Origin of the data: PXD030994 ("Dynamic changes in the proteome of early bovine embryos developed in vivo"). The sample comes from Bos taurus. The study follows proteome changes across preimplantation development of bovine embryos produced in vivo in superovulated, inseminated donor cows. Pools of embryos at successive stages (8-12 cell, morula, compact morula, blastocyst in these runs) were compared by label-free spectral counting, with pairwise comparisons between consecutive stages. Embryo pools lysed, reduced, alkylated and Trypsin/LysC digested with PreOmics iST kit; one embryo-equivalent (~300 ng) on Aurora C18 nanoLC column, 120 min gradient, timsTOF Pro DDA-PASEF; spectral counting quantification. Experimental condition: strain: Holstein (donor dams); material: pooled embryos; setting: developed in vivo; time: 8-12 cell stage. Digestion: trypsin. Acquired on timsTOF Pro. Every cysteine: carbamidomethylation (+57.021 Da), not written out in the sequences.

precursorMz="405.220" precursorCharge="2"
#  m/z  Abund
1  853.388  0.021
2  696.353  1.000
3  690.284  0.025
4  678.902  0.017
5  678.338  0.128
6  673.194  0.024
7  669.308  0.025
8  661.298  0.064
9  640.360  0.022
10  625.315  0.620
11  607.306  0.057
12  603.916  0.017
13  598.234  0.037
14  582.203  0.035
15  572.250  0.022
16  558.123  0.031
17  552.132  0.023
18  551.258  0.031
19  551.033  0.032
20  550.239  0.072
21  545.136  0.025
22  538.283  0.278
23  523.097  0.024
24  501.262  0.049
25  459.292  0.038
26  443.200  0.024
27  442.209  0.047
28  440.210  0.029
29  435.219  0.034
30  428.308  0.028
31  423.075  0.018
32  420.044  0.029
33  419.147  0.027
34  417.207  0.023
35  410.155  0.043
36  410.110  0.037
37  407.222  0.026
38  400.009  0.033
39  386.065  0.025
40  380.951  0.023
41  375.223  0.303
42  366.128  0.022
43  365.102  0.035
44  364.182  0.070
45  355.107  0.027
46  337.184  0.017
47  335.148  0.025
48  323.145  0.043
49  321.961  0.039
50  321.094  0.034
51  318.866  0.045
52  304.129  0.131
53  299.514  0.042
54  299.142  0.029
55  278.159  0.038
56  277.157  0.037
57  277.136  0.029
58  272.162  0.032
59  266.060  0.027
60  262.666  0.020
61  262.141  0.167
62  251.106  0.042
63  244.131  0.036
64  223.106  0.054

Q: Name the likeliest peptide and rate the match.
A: LASYLDK 99%

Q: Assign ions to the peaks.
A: 696.353 y6, 625.315 y5, 375.223 y3, 538.283 y4, 262.141 y2, 678.338 y6-18, 364.182 int(SYL), 607.306 y5-18, 244.131 y2-18, 435.219 b4, 272.162 b3, 417.207 b4-18

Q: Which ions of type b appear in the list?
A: b3 and b4.

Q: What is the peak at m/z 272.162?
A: Ion b3 is the peak at m/z 272.162: the first 3 residues (LAS), charge 1+.